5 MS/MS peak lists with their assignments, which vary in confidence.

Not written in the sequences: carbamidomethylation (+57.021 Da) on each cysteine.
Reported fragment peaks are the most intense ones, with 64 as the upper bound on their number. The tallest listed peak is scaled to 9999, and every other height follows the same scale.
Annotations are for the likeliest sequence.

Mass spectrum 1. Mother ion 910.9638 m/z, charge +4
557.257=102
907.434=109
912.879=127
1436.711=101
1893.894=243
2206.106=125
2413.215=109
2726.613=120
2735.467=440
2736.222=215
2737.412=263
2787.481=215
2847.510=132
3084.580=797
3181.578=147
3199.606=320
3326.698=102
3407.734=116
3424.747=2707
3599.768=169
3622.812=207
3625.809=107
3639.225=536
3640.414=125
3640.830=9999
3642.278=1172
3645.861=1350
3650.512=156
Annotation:
  1893.894 y17
  2413.215 y22
  3084.580 y28
  3199.606 y29
  3424.747 y31
  557.257 b5
  1436.711 b13
  3181.578 y29-H2O
  3407.734 y31-NH3
  3640.830 precursor
Best candidate: TDPKDPANYILHAVLVHSGDNHGGHYVVYLNPK
Estimated confidence: 60%
Alternatives: none found

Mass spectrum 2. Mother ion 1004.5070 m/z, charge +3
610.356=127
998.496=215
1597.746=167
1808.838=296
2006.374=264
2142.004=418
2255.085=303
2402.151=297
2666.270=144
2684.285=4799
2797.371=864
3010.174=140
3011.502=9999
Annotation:
  2142.004 y18
  2255.085 y19
  2402.151 y20
  2684.285 y23
  2797.371 y24
  610.356 b6
  2666.270 y23-H2O
  998.496 precursor-H2O+++
  3011.502 precursor
Best candidate: ITIPNAFLGSDVVDWLYHHVEGFPER
Estimated confidence: 60%
Alternatives: none found

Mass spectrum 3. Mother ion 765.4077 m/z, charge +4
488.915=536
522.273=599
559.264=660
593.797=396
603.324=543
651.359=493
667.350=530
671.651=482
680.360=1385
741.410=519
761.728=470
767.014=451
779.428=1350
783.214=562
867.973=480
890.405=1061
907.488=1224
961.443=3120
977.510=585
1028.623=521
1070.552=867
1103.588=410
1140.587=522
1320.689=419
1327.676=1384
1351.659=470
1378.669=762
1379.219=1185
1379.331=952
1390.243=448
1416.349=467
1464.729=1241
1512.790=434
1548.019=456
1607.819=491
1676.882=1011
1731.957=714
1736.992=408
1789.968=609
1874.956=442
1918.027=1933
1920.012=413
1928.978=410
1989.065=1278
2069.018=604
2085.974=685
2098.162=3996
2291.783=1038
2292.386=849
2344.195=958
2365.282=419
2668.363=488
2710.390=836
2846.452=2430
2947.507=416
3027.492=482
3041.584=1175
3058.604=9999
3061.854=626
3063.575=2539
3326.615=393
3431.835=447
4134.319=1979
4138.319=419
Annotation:
  680.360 y5
  779.428 y6
  907.488 y7
  1070.552 y8
  2098.162 y18
  2846.452 y24
  890.405 b7
  961.443 b8
  1327.676 b12
  1464.729 b13
  488.915 b13+++
  1676.882 b15
  1789.968 b16
  1918.027 b17
  1989.065 b18
  1140.587 b20++
  3058.604 precursor
Best candidate: LVHWCHGAPGVIHVLLQAYQVFKEEK
Estimated confidence: 90%
Alternatives: none found
Backbone bonds with an ion: 12 of 25
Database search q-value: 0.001
Stretches of unproven order: L1-V2, H3-G7, P9-I12, V14-L15, F22-K26

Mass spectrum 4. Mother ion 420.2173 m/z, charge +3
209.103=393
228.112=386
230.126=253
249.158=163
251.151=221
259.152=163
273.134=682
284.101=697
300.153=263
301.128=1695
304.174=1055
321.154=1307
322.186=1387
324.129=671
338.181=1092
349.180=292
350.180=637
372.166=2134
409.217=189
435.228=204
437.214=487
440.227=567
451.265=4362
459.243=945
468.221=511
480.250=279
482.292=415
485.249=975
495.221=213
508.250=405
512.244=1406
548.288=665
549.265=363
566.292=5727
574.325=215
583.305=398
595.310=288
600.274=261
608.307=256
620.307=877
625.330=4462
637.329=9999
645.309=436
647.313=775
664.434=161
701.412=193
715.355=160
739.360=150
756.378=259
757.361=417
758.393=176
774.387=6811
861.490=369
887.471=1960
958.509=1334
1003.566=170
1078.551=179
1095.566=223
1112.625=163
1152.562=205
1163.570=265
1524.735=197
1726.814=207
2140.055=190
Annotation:
  338.181 y2
  451.265 y3
  566.292 y4
  637.329 y5
  774.387 y6
  887.471 y7
  958.509 y8
  1095.566 y9
  548.288 y9++
  301.128 b2
  372.166 b3
  485.249 b4
  321.154 y2-NH3
  549.265 y4-NH3
  620.307 y5-NH3
  756.378 y6-H2O
  757.361 y6-NH3
  273.134 a2
  209.103 internal HA
  251.151 internal IH
  300.153 internal ADI
  322.186 internal HAI
  324.129 internal HAD
  437.214 internal IHAD
  459.243 internal HAIH
Best candidate: YHAIHADIYR
Estimated confidence: 99%
Alternatives: none found
Backbone bonds with an ion: 8 of 9
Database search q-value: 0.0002
Stretches of unproven order: Y9-R10

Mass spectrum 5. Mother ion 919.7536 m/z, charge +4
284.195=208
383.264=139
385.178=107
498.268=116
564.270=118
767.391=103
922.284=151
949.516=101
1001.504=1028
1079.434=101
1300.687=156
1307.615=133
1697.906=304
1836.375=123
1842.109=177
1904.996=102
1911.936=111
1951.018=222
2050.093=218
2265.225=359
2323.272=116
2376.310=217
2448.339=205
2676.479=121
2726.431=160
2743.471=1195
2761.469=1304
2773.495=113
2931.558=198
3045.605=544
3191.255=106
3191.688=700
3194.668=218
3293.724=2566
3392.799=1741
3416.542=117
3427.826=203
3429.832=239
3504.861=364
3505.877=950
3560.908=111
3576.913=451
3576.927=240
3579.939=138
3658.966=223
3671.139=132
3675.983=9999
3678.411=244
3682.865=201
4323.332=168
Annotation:
  767.391 y6
  1001.504 y8
  1300.687 y11
  2323.272 y20
  2773.495 y24
  2931.558 y26
  3045.605 y27
  3293.724 y29
  3392.799 y30
  3505.877 y31
  3576.913 y32
  284.195 b3
  383.264 b4
  2376.310 b22
  3675.983 precursor
Best candidate: VALVTFNSAAHNKPSLIRDLLDSVLPHLYNETK
Estimated confidence: 90%
Alternatives: none found
Backbone bonds with an ion: 11 of 32
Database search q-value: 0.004
Stretches of unproven order: T5-F6, S8-A9, A10-K13, P14-D22, S23-L25, P26-H27, L28-K33

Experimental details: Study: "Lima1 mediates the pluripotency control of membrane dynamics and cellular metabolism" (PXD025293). Origin (species): Mus musculus. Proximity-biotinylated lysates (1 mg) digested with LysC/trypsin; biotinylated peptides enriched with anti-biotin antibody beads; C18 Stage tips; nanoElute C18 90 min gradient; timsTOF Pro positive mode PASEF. Digest: trypsin. Tandem mass spectra were obtained on timsTOF Pro. Where isotope peaks gave a fragment's charge, it was converted to its singly charged m/z.